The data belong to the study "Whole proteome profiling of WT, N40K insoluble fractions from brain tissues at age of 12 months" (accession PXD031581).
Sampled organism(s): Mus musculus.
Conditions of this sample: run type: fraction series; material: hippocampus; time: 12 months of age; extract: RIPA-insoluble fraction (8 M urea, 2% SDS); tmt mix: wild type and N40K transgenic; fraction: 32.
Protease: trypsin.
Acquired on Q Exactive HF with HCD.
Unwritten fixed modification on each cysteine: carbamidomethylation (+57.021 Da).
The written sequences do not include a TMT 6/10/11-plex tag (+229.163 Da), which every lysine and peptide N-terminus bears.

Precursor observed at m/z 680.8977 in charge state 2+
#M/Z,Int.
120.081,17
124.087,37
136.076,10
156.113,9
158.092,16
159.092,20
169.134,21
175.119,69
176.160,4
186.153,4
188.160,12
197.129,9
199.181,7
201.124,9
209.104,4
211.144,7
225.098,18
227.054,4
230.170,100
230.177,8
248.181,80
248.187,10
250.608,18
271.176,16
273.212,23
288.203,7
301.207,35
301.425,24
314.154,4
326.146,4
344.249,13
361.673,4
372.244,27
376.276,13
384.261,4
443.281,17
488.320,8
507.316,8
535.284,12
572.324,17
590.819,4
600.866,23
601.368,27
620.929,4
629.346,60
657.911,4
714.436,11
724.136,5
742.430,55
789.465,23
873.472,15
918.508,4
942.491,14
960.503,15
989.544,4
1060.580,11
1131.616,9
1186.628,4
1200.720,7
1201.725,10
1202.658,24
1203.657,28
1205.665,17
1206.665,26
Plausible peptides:
#1 AAAEGLMSLLR	firm, 99%
Mods: only the fixed ones
Formula: C56[13C]4H106N15[15N]O17S
Mass error: +4.5 ppm
Matched intensity: 51%
Bond coverage: 10 of 10
Protein: Cell division cycle protein 27 homolog (Cdc27, A2A6Q5)
Organism: Mus musculus
Labelled peaks: {"y(1)-NH3": 158.092, "y(1)": 175.119, "int(SL)": 201.124, "tag ion": 230.170, "y(2)-NH3": 271.176, "a(1)": 273.212, "y(2)": 288.203, "b(1)": 301.207, "a(2)": 344.249, "b(2)": 372.244, "y(3)-NH3": 384.261, "b(3)": 443.281, "y(4)": 488.320, "b(4)": 572.324, "b(5)": 629.346, "y(6)-H2O": 714.436, "b(6)": 742.430, "y(7)": 789.465, "b(7)": 873.472, "y(8)": 918.508, "b(8)-H2O": 942.491, "b(8)": 960.503, "y(9)": 989.544, "y(10)": 1060.580}